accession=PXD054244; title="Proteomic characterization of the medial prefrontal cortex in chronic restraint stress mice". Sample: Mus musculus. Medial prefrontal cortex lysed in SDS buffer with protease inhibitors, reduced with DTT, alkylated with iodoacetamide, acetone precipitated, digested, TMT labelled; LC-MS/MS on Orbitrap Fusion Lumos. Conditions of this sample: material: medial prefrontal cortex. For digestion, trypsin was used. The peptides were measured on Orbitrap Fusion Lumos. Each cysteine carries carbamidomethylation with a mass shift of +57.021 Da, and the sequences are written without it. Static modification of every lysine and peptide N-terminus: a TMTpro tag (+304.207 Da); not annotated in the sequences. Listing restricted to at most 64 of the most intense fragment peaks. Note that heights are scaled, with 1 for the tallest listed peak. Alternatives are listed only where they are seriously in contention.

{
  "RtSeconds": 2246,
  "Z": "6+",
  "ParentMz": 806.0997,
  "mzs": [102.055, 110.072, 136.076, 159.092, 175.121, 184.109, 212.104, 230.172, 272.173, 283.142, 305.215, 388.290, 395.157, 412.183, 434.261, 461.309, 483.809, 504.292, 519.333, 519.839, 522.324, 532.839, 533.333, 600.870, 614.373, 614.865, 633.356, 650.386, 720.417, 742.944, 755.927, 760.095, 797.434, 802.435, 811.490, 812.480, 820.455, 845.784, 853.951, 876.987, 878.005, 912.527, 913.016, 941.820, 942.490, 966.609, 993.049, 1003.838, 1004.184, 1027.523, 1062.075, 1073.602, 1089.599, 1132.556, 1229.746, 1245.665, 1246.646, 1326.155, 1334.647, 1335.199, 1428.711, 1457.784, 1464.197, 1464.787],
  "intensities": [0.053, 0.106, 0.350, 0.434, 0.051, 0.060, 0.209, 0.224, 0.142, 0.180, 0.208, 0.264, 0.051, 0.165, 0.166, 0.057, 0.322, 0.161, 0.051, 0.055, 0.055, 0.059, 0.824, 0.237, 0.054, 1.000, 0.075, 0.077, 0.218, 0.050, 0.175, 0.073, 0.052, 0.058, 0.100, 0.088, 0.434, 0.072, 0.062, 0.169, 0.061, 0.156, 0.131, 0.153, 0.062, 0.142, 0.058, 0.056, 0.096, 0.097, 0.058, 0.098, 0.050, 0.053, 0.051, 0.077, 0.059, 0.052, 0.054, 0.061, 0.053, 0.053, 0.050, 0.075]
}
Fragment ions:
| m/z | ion |
|---|---|
| 102.055 | imm E |
| 110.072 | imm H |
| 136.076 | imm Y |
| 159.092 | imm W |
| 175.121 | y(1) |
| 184.109 | int PN-CO |
| 212.104 | int PN |
| 272.173 | y(2) |
| 283.142 | int PNA |
| 305.215 | tag ion |
| 412.183 | int PNAE |
| 434.261 | b(1) |
| 483.809 | y(5)++ |
| 533.333 | b(4)++ |
| 614.865 | b(5)++ |
| 633.356 | b(3) |
| 720.417 | b(7)++ |
| 755.927 | b(8)++ |
| 802.435 | y(14)+++ |
| 820.455 | b(9)++ |
| 853.951 | y(11)++ |
| 876.987 | b(10)++ |
| 912.527 | b(11)++ |
| 966.609 | y(5) |
| 1464.787 | y(9) |
Proposed peptide: EAQKYPNAELAWCQEEHKNQGYYDYVKPR
Confidence: probable
Mods: only the fixed ones | Elemental formula: C193[13C]28H332N48[15N]8O62S | Monoisotopic mass: 4830.4970 Da | Precursor error: +11.9 ppm | Taxon: Mus musculus